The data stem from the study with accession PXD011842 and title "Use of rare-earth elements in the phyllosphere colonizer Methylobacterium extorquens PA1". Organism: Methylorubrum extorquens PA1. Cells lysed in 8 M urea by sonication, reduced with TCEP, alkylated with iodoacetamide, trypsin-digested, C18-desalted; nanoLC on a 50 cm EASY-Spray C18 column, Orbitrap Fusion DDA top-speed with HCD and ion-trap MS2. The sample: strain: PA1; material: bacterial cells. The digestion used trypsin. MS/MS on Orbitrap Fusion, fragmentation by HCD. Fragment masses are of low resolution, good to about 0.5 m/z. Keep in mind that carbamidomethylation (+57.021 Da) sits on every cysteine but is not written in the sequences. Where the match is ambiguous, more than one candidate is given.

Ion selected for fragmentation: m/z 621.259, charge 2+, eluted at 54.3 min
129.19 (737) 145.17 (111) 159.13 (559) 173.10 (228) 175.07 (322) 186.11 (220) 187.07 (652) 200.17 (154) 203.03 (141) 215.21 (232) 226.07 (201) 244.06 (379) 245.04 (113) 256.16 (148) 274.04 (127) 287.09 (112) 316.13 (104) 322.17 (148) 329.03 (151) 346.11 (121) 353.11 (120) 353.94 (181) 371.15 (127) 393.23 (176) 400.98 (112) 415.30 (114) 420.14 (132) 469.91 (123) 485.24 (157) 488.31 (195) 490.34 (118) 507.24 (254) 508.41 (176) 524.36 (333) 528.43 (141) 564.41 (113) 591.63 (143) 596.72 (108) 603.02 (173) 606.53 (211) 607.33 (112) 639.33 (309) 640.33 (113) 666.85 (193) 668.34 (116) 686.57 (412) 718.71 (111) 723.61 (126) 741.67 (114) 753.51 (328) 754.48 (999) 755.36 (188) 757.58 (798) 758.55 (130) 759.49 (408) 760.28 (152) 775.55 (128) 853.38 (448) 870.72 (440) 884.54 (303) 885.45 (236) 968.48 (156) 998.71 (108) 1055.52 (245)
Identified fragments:
* 175.07 = y1+
* 322.17 = y2+
* 393.23 = y3+
* 524.36 = y4+
* 639.33 = y5+
* 754.48 = y6+
* 853.38 = y7+
* 968.48 = y8+
* 1055.52 = y9+
* 528.43 = y9++
* 187.07 = b2+
* 274.04 = b3+
* 488.31 = b5+
* 507.24 = y4-NH3+
* 256.16 = b3-H2O+
* 371.15 = b4-H2O+
* 159.13 = a2+
* 640.33 = y5+ isotope
* 755.36 = y6+ isotope
Best hit: DASDVDDMAFR - confident
PTMs: none
Molecular formula: C50H76N14O21S
Monoisotopic mass: 1240.5030 Da
Intensity explained: 38%
Cleavages seen: 9 of 10
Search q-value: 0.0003
Source protein: Pyruvate kinase (pyk, A0A1S1P7P5)
Protein positions: 421-431
Protein's organism: Methylorubrum extorquens
Stretches of unproven order: D1-A2